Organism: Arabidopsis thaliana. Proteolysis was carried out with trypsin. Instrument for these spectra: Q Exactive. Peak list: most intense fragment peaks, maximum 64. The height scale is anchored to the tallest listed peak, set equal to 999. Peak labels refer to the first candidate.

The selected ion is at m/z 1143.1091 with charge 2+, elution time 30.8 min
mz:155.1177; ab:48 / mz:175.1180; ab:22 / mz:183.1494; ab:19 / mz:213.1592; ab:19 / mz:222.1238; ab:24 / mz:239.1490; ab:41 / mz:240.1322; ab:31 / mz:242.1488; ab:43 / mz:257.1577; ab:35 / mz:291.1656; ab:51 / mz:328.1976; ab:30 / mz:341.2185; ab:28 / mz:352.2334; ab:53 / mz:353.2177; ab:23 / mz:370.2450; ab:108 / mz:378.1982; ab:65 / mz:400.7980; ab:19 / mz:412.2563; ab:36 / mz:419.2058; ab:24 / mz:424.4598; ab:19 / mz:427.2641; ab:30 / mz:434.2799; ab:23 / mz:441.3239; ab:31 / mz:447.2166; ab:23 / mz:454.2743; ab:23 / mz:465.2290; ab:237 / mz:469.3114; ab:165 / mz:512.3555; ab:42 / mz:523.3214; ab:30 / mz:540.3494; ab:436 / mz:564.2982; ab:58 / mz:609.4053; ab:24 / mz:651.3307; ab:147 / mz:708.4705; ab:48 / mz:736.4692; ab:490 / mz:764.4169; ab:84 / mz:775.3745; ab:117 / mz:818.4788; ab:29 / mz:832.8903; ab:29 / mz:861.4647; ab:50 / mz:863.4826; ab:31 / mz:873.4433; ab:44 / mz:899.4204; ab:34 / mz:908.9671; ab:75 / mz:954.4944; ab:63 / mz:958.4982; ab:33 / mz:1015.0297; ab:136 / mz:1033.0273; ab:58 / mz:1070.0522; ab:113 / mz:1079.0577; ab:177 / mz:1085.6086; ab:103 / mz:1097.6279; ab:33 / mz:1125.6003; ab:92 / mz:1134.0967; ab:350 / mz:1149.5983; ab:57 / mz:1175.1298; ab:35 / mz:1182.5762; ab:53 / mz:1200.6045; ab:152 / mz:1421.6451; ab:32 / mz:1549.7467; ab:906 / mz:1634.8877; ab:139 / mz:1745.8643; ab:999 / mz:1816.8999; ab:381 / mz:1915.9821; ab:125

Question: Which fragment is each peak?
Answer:
m/z 213.1592: int IV
m/z 239.1490: b2-H2O
m/z 240.1322: b2-NH3
m/z 242.1488: int QI
m/z 257.1577: b2
m/z 291.1656: y3
m/z 341.2185: int QIV
m/z 352.2334: b3-H2O
m/z 353.2177: b3-NH3
m/z 370.2450: b3
m/z 378.1982: y4
m/z 412.2563: int QIVA
m/z 447.2166: y5-H2O
m/z 465.2290: y5
m/z 469.3114: b4
m/z 512.3555: a5
m/z 523.3214: b5-NH3
m/z 540.3494: b5
m/z 564.2982: y6
m/z 651.3307: y7
m/z 708.4705: a7
m/z 736.4692: b7
m/z 764.4169: y8
m/z 775.3745: y15(2+)
m/z 861.4647: b16(2+)
m/z 863.4826: y9
m/z 873.4433: y17(2+)
m/z 908.9671: y18(2+)
m/z 958.4982: y19(2+)
m/z 1015.0297: y20(2+)
m/z 1033.0273: b20-NH3(2+)
m/z 1070.0522: b21(2+)
m/z 1079.0577: y21(2+)
m/z 1085.6086: b10
m/z 1134.0967: precursor-H2O(2+)
m/z 1200.6045: y12
m/z 1549.7467: y15
m/z 1634.8877: b15
m/z 1745.8643: y17
m/z 1816.8999: y18
m/z 1915.9821: y19

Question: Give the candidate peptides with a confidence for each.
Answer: KQIVAPVPHDSYSVLSVSSSGK (prob. 0.99)